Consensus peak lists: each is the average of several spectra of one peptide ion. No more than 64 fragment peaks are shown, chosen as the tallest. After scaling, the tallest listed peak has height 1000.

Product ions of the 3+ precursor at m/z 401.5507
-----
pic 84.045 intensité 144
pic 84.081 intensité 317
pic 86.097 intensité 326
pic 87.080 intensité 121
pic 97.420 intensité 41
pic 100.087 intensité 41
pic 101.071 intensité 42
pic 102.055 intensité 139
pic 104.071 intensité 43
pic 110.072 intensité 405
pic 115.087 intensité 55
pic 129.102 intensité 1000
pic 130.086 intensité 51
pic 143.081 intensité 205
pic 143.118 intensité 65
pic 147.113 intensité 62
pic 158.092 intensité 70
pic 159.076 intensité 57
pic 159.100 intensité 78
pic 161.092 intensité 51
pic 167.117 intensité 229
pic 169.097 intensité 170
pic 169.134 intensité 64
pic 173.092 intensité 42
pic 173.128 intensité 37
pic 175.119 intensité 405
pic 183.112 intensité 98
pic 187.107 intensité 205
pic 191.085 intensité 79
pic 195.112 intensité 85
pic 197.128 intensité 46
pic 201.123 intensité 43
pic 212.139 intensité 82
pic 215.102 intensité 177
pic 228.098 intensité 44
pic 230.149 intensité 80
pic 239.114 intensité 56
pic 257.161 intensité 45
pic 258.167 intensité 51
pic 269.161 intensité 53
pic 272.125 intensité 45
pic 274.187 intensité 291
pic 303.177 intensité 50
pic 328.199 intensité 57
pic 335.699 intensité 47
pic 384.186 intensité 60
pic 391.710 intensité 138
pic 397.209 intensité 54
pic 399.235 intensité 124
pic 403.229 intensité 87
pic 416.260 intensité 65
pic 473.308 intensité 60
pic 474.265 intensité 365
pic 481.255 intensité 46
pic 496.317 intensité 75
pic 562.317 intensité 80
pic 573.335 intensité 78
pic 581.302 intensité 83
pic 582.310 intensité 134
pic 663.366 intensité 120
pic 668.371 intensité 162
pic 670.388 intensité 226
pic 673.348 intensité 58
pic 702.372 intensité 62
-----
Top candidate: VDGTK[Dioxidation]PVAEVR 99%
Modifications: dioxidation on K5
Elemental formula: C50H87N15O19
Organism: Escherichia coli
Order taken from the database: V1-D2, T4-K5
What each peak is:
- y1, 175.119
- y2, 274.187
- y3, 403.229
- y4, 474.265
- y5, 573.335
- y6, 670.388
- y6++, 335.699
- b2, 215.102
- b3, 272.125
- y1-NH3, 158.092
- y2-NH3, 257.161
- a2, 187.107
- PVAE internal, 397.209
- imm E-H2O, 84.045
- imm E, 102.055

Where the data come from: Species of origin: Escherichia coli. Tandem mass spectra were obtained by HCD.